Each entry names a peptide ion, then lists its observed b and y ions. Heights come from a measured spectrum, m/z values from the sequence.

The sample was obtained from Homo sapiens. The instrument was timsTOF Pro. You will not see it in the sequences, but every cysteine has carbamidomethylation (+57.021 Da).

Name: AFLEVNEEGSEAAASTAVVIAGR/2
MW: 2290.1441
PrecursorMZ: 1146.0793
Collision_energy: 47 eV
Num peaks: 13
303.178 100 y3
332.197 25 b3
416.262 84 y4
461.239 53 b4
515.330 47 y5
685.436 29 y7
803.393 15 b7
873.515 54 y9
932.436 20 b8
944.552 55 y10
1015.589 31 y11
1086.627 51 y12
1418.643 39 b14

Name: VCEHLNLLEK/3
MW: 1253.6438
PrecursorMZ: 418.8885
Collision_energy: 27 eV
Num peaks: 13
260.106 76 b2
389.149 32 b3
389.239 42 y3
433.758 73 y7++
502.324 57 y4
526.208 60 b4
578.295 72 y9++
616.366 100 y5
639.292 28 b5
729.451 49 y6
753.335 44 b6
866.419 20 b7
866.509 38 y7

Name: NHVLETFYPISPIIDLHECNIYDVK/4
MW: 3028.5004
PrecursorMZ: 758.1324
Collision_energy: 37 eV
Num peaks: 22
246.181 36 y2
351.178 28 b3
361.208 34 y3
464.262 22 b4
524.271 18 y4
593.304 43 b5
607.814 31 b10++
645.811 34 y10++
694.352 47 b6
703.324 36 y11++
751.398 8 y6
759.867 33 y12++
816.409 51 y13++
841.420 78 b7
864.935 62 y14++
908.451 46 y15++
911.429 21 y7
964.993 28 y16++
1004.484 100 b8
1013.519 94 y17++
1040.472 20 y8
1214.620 23 b10

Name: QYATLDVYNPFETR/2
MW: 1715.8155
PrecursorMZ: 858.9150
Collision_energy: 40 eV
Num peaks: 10
363.166 43 b3
464.214 49 b4
552.278 69 y4
649.330 23 y5
763.373 100 y6
926.437 31 y7
954.457 7 b8
1025.505 47 y8
1140.532 34 y9
1253.616 35 y10

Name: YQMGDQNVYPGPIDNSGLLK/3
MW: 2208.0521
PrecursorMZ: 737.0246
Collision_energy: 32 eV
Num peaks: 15
423.170 78 b3
478.774 42 y9++
555.811 69 y11++
631.377 58 y6
637.343 46 y12++
723.277 65 b6
746.404 37 y7
837.320 100 b7
859.488 49 y8
936.388 23 b8
956.541 49 y9
1013.563 48 y10
1099.451 28 b9
1110.615 49 y11
1253.526 38 b11